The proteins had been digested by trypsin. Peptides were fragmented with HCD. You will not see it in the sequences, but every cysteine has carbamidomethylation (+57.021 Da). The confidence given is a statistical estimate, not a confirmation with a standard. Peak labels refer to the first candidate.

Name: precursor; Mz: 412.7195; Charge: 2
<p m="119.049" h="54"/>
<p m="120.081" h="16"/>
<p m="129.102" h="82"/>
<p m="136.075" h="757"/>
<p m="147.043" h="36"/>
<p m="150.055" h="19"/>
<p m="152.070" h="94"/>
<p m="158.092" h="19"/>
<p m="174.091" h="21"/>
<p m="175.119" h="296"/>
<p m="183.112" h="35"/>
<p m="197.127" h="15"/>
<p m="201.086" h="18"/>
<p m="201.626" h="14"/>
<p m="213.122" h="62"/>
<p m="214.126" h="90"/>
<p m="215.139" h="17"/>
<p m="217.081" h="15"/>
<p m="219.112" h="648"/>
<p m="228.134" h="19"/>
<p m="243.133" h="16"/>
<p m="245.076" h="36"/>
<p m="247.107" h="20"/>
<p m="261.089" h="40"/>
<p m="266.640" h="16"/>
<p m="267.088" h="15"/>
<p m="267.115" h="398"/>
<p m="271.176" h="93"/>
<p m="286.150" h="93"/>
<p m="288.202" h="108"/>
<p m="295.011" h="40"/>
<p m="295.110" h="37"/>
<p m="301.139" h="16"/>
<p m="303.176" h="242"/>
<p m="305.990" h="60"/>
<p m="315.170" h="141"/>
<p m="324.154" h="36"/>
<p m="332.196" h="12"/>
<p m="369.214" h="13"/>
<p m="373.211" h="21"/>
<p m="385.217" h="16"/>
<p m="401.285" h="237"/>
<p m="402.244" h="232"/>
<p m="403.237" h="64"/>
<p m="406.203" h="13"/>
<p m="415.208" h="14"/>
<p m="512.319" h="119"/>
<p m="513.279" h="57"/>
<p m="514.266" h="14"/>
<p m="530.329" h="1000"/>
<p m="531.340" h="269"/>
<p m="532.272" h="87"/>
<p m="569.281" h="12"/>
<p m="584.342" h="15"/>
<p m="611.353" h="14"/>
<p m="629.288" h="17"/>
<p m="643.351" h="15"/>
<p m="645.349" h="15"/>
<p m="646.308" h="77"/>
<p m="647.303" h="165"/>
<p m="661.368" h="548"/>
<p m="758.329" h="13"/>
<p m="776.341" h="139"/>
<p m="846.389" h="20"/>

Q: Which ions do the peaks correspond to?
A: 175.119 y1 +R; 288.202 y2 +L; 401.285 y3 +I; 530.329 y4 +E; 661.368 y5 +M; 295.110 b2 +YM; 158.092 y1-17; 271.176 y2-17; 512.319 y4-18; 267.115 a2; 215.139 int(EI-28); 243.133 int(EI); 261.089 int(ME); 136.075 Y immonium

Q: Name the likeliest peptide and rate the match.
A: YMEILR (99%)

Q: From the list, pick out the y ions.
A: y1, y2, y3, y4 and y5.

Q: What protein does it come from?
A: UNC5C-like protein (UNC5CL, Q8IV45), residues 379 to 384.

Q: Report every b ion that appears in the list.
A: b2.

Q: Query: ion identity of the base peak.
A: That peak, m/z 530.329, is y4: the last 4 residues (EILR), charge 1+.